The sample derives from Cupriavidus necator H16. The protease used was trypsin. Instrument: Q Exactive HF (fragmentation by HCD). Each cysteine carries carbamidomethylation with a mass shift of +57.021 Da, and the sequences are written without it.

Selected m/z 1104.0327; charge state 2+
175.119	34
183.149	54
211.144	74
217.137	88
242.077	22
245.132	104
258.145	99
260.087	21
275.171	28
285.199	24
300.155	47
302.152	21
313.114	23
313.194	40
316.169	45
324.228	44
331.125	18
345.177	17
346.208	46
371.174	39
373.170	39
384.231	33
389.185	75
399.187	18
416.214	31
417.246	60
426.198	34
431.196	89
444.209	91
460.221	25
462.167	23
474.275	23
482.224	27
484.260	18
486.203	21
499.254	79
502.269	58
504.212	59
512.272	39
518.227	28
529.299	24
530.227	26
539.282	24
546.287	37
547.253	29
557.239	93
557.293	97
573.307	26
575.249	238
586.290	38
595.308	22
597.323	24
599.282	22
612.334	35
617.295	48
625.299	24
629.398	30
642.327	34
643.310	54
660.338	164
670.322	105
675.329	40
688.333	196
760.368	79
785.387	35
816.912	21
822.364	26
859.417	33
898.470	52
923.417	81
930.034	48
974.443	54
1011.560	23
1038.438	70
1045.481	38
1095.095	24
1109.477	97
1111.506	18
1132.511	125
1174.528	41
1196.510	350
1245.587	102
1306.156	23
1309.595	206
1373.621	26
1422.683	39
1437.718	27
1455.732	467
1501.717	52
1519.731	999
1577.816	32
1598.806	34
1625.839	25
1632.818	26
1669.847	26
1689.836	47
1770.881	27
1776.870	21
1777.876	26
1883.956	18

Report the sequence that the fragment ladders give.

Precursor neutral mass is 2206.051 Da (m/z 1104.0327, charge state 2+).

Stepping through the y ions from the C-terminus, beginning from water plus a proton (19.018):
y2 275.171: +256.153 = possibly K + Q
y3 346.208: +71.037 = A
y4 417.246: +71.038 = A
y5 546.287: +129.041 = E
y6 675.329: +129.042 = E
y7 822.364: +147.035 = M(+15.99)
y8 923.417: +101.053 = T
y9 1038.438: +115.021 = D
y10 1109.477: +71.039 = A
y11 1196.510: +87.033 = S
y12 1309.595: +113.085 = L/I
y13 1422.683: +113.088 = L/I
y14 1519.731: +97.048 = P
y15 1632.818: +113.087 = L/I
y16 1689.836: +57.018 = G
y17 1776.870: +87.034 = S
From the end of the y ladder to the whole peptide (MH+): 430.19 = a stretch of undetermined residues

Here is the b series, read from the N-terminus and starting from a proton (1.007):
b2 245.132: +244.125 = possibly F + P, or L/I + M
b3 316.169: +71.037 = A
b4 431.196: +115.027 = D
b5 518.227: +87.031 = S
b6 575.249: +57.022 = G
b7 688.333: +113.084 = L/I
b8 785.387: +97.054 = P
b9 898.470: +113.083 = L/I
b10 1011.560: +113.090 = L/I

Result: [gap 244.125]ADSGLPLLSADTM[Oxidation]EEAA[gap 256.153], incomplete where a mass is shown. Read L as L or I.

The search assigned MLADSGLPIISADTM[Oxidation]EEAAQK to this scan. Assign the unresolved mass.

244.125: ML, 244.125 by calculation
256.153: QK, 256.154 by calculation
The whole peptide comes to 2206.050 Da, against 2206.051 measured.

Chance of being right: 99%
Fragment assignments:
275.171	y2
346.208	y3
417.246	y4
546.287	y5
675.329	y6
822.364	y7
923.417	y8
1038.438	y9
1109.477	y10
1196.510	y11
1309.595	y12
1422.683	y13
1519.731	y14
760.368	y14^2
1632.818	y15
816.912	y15^2
1689.836	y16
1776.870	y17
245.132	b2
316.169	b3
431.196	b4
518.227	b5
575.249	b6
688.333	b7
785.387	b8
898.470	b9
1011.560	b10
258.145	y2-17
859.417	y8-64
974.443	y9-64
1045.481	y10-64
1132.511	y11-64
1245.587	y12-64
1455.732	y14-64
1501.717	y14-18
1625.839	y16-64
557.239	b6-18
670.322	b7-18
217.137	a2
547.253	a6
660.338	a7
183.149	internal LP-28
211.144	internal LP
242.077	internal DSG-18
260.087	internal DSG
300.155	internal LAD
324.228	internal LPI
331.125	internal ADSG
373.170	internal DSGL
597.323	internal PIISAD
1777.876	y17 13C